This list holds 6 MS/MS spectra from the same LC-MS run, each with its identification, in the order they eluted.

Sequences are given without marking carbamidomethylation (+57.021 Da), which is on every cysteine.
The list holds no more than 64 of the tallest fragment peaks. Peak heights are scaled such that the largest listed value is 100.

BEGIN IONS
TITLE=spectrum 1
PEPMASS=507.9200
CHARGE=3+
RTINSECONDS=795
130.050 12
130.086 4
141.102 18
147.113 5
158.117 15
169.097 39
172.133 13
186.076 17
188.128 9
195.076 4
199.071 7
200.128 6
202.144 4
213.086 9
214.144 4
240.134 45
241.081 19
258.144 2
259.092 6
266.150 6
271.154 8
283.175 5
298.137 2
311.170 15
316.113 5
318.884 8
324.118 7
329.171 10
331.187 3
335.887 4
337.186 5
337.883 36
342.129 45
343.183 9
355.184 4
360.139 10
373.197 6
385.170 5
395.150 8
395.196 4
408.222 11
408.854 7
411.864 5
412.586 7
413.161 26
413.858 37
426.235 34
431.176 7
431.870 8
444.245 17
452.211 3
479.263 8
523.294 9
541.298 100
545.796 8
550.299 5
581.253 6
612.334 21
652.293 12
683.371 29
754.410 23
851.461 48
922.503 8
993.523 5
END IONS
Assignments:
y1-NH3: 130.086
y1: 147.113
internal APA: 240.134
y2-H2O: 258.144
internal APP: 266.150
y5²⁺: 271.154
internal PAE: 298.137
internal APAA: 311.170
internal PAAP: 337.186
internal PAAPA: 408.222
y9²⁺: 426.235
y4: 444.245
internal PAAPAA: 479.263
y5: 541.298
y12²⁺: 545.796
y6: 612.334
y7: 683.371
y8: 754.410
y9: 851.461
y10: 922.503
Best hit: (carb)-SETAPAAPAAAPPAEK 0.99
Calculated mass: 1520.7471 Da | Protein's organism: Homo sapiens | Stretches of unproven order: S1-A4, P5-A6, P13-E15

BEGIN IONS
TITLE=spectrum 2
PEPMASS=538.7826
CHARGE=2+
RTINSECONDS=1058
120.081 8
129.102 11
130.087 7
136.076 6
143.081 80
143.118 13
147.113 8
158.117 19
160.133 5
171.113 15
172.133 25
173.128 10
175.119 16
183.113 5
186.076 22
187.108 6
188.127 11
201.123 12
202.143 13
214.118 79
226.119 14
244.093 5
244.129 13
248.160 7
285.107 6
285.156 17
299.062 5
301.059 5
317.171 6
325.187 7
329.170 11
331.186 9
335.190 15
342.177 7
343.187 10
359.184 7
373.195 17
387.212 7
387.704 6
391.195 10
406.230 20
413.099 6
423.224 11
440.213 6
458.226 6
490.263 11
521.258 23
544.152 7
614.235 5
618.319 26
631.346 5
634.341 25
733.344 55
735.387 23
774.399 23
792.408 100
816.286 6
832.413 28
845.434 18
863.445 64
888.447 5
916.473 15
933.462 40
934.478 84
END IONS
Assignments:
y1-H2O: 129.102
y1-NH3: 130.087
b1: 143.081
y1: 147.113
b2: 214.118
y2: 248.160
b3: 285.156
y3: 335.190
b4: 342.177
y8-H2O²⁺: 387.704
y4: 406.230
y9-H2O²⁺: 423.224
y5: 521.258
y6: 634.341
y7: 735.387
y8-H2O: 774.399
y8: 792.408
y9-H2O: 845.434
y9: 863.445
y10-H2O: 916.473
y10: 934.478
Best hit: (carb)-VAAGTLDASTK 0.99
Calculated mass: 1075.5510 Da | Protein's organism: Homo sapiens | Stretches of unproven order: none

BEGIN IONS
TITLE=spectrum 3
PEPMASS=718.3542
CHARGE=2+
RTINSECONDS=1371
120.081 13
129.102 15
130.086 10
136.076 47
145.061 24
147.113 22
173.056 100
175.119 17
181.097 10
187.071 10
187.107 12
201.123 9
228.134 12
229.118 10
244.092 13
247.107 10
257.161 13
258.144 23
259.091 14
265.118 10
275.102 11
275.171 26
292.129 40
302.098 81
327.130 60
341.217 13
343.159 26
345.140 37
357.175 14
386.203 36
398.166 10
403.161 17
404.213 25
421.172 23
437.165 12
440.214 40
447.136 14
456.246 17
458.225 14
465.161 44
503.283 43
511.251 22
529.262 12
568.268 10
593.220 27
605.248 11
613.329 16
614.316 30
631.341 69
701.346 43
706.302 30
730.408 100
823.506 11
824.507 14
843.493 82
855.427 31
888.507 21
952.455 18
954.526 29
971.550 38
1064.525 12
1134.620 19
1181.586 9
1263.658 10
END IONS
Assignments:
y1-H2O: 129.102
y1-NH3: 130.086
Imm-Y: 136.076
a1: 145.061
y1: 147.113
b1: 173.056
internal VE-CO: 201.123
internal VQ: 228.134
internal VE: 229.118
y2-H2O: 257.161
y2-NH3: 258.144
y2: 275.171
internal YQ: 292.129
b2: 302.098
internal QLV: 341.217
internal QVE: 357.175
y3-H2O: 386.203
internal EYQ-H2O: 403.161
y3: 404.213
internal EYQ: 421.172
a3: 437.165
internal VQVE: 456.246
b3: 465.161
y4: 503.283
b4: 593.220
y5-H2O: 613.329
y5-NH3: 614.316
y5: 631.341
b5: 706.302
y6: 730.408
y7: 843.493
y8-NH3: 954.526
y8: 971.550
y9: 1134.620
y10: 1263.658
Best hit: (carb)-EEYQLVQVEQK 0.99
Calculated mass: 1434.6991 Da | Protein's organism: Homo sapiens | Stretches of unproven order: none

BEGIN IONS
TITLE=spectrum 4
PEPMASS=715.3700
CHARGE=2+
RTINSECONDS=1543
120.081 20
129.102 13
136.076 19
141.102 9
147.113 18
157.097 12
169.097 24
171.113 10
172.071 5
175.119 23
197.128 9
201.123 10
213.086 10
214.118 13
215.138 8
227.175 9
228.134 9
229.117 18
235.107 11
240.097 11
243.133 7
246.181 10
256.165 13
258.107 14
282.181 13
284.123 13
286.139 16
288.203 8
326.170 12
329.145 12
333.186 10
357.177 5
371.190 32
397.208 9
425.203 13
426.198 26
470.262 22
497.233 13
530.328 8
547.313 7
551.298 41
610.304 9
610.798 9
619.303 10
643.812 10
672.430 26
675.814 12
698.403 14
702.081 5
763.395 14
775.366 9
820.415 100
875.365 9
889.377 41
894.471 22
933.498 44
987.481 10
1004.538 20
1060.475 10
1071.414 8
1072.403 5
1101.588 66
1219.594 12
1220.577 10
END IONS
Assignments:
y1: 175.119
b2: 214.118
internal PAL: 282.181
internal DPA: 284.123
internal LDP: 326.170
b3: 329.145
y3: 333.186
internal LDPA: 397.208
b4: 426.198
b5: 497.233
y5: 547.313
y11²⁺: 551.298
y7: 763.395
y8: 820.415
y9: 933.498
y10: 1004.538
y11: 1101.588
Best hit: (carb)-GLDPALGSETLASR 0.99
Calculated mass: 1428.7209 Da | Protein's organism: Homo sapiens | Stretches of unproven order: G1-L2, S8-E9, T10-L11, A12-S13

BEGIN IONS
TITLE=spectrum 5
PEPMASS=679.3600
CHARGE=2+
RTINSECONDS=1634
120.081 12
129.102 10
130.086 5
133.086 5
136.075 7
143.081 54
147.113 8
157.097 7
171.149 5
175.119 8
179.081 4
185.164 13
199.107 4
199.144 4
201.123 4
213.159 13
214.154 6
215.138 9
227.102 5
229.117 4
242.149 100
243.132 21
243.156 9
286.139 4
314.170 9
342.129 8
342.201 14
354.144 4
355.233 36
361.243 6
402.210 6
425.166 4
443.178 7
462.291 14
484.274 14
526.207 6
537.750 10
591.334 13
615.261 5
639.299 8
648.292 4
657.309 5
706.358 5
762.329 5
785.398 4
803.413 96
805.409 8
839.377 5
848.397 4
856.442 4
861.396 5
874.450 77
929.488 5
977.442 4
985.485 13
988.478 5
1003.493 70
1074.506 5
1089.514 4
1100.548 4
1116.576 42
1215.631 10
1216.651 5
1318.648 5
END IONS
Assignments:
y1-H2O: 129.102
y1-NH3: 130.086
b1: 143.081
y1: 147.113
internal VL-CO: 185.164
internal VL: 213.159
a2: 214.154
internal TL: 215.138
b2: 242.149
internal LE: 243.132
internal LEA: 314.170
internal PDE: 342.129
internal VLE: 342.201
b3: 355.233
y3: 361.243
y7²⁺: 402.210
internal PDET: 443.178
y4: 462.291
b4: 484.274
y5: 591.334
internal PDETTL: 657.309
y6: 706.358
y7-H2O: 785.398
y7: 803.413
y8-H2O: 856.442
y8: 874.450
y9-H2O: 985.485
y9: 1003.493
y10: 1116.576
Best hit: (carb)-VVLEAPDETTLK 0.99
Calculated mass: 1356.7137 Da | Protein's organism: Homo sapiens | Stretches of unproven order: T10-L11

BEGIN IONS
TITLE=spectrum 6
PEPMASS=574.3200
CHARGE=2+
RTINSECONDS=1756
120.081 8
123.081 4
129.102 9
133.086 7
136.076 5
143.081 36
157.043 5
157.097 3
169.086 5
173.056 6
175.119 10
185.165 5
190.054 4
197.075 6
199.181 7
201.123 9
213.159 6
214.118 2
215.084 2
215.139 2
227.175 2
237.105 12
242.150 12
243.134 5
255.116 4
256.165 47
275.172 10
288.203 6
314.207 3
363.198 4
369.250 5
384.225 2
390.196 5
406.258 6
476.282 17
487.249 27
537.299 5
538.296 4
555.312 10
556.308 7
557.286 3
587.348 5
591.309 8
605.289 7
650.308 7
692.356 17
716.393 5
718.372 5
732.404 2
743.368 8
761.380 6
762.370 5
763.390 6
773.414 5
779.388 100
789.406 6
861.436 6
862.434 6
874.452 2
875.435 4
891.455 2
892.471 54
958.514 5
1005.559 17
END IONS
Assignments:
b1: 143.081
y1: 175.119
internal LI-CO: 199.181
internal IS: 201.123
internal LT: 215.139
internal LI: 227.175
b2: 256.165
internal LIS: 314.207
y3: 363.198
b3: 369.250
y7²⁺: 390.196
y4: 476.282
y5: 591.309
y6: 692.356
y7-H2O: 761.380
y7: 779.388
y8: 892.471
y9: 1005.559
Best hit: (carb)-VLISTDLTSR 0.99
Calculated mass: 1146.6245 Da | Protein's organism: Homo sapiens | Stretches of unproven order: T8-S9

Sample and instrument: This sample is of Homo sapiens origin. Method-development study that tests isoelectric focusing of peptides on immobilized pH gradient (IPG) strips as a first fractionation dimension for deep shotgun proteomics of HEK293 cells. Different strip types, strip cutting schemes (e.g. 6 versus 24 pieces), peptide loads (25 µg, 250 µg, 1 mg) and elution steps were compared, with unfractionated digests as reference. Sample details: run type: fraction series; strain: HEK293; material: cells; fraction: 03. Proteins were proteolysed with trypsin. Ions fragmented via HCD.